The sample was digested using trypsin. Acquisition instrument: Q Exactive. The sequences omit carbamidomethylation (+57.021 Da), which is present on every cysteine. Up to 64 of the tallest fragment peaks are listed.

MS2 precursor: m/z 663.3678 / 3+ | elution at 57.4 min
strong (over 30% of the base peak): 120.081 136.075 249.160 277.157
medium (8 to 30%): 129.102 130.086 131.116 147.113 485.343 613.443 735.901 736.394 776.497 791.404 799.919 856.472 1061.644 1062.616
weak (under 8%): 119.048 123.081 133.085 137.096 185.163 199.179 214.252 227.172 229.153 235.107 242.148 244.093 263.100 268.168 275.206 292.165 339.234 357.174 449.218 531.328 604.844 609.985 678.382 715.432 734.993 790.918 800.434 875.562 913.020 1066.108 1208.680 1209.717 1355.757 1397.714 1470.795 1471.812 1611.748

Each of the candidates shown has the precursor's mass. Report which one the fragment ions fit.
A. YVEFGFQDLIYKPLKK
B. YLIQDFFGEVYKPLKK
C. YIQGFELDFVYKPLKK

Option: B; peptide: YLIQDFFGEVYKPLKK.

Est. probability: 99%
Peak annotations: 147.113: y1 +K, 275.206: y2 +K, 485.343: y4 +PL, 613.443: y5 +K, 776.497: y6 +Y, 875.562: y7 +V, 1061.644: y9 +GE, 531.328: y9++, 1208.680: y10 +F, 604.844: y10++, 1355.757: y11 +F, 678.382: y11++, 1470.795: y12 +D, 735.901: y12++, 799.919: y13++ +Q, 856.472: y14++ +I, 913.020: y15++ +L, 277.157: b2 +YL, 129.102: y1-H2O, 130.086: y1-NH3, 790.918: y13-H2O++, 791.404: y13-NH3++, 249.160: a2, 235.107: int(DF-CO), 242.148: int(IQ), 244.093: int(QD), 263.100: int(DF), 292.165: int(YK), 357.174: int(IQD), 120.081: imm F, 136.075: imm Y